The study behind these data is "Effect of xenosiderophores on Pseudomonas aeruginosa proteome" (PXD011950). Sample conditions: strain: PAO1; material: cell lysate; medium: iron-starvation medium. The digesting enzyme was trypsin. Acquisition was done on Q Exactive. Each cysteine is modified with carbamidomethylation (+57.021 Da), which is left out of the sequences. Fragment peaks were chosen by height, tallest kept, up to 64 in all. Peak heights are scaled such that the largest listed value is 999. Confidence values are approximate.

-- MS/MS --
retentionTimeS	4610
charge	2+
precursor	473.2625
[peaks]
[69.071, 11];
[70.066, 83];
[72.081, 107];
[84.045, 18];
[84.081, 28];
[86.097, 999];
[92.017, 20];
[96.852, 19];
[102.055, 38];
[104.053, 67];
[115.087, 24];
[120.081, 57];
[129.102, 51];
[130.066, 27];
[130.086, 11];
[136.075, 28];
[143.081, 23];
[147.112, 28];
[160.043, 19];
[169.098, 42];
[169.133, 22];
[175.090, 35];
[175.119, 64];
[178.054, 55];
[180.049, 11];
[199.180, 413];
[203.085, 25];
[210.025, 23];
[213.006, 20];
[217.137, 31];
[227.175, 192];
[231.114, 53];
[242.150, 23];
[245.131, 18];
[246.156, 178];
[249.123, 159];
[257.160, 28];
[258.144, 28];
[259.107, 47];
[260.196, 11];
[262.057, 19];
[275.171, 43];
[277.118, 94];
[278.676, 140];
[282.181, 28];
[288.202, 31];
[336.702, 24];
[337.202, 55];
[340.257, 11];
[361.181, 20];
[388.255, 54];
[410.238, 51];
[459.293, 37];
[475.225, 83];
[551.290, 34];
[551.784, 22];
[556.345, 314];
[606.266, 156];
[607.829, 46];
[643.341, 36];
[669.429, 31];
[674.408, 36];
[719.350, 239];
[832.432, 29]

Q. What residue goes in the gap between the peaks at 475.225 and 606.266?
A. The separation is 131.041, consistent with methionine (M) at residue mass 131.040.

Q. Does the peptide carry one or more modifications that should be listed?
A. No modifications to list.

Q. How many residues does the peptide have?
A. Its length is 8 residues.

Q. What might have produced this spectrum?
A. LLLMNDAR
Assignment confidence: 99%

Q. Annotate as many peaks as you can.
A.
mz,ion
86.097,imm. L/I
199.180,a2
719.350,y6
227.175,b2
246.156,y2
606.266,y5
475.225,y4
104.053,imm. M
175.119,y1
217.137,internal LM-CO
832.432,y7
361.181,y3
245.131,internal LM
340.257,b3
Likely interfering peptide: EFIPAIQK/2 at m/z 473.27, with y1 147.112, y2 275.171, b2 277.118, y3 388.255, y4 459.293, y5 556.345, y6 669.429